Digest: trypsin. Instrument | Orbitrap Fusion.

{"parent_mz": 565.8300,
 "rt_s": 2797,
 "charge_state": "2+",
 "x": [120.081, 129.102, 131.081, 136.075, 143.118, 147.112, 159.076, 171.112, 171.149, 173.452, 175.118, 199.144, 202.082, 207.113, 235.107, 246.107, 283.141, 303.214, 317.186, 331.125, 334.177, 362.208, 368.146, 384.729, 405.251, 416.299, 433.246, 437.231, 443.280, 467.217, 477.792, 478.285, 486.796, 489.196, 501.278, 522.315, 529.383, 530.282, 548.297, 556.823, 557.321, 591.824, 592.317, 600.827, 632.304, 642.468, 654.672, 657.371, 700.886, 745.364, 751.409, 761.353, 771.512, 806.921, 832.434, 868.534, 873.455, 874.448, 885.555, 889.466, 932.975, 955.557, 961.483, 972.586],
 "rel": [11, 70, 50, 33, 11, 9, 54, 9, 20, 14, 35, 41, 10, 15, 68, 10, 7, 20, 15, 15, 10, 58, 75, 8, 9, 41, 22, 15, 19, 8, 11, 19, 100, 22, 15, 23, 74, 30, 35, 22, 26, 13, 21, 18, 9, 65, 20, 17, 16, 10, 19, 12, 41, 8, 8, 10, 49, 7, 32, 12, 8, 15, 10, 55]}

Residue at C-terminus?
Arginine, symbol R.

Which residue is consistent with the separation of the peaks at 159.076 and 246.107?
Peak-to-peak difference 87.031; matches serine (S), residue mass 87.032.

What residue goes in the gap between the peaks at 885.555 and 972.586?
The residue mass of serine (S) is 87.032, which matches the gap of 87.031.

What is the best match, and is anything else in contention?
  SASNEIIIKR (prob. 0.99)

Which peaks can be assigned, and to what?
a(2): 131.081
b(2): 159.076
y(1): 175.118
internal SN: 202.082
b(3): 246.107
y(2): 303.214
internal SNE: 331.125
y(3): 416.299
y(7)²⁺: 443.280
y(8)-H2O²⁺: 477.792
y(8)-NH3²⁺: 478.285
y(8)²⁺: 486.796
b(5): 489.196
y(9)²⁺: 522.315
y(4): 529.383
precursor-H2O²⁺: 556.823
precursor-NH3²⁺: 557.321
y(5): 642.468
y(6): 771.512
y(7)-NH3: 868.534
y(7): 885.555
y(8)-NH3: 955.557
y(8): 972.586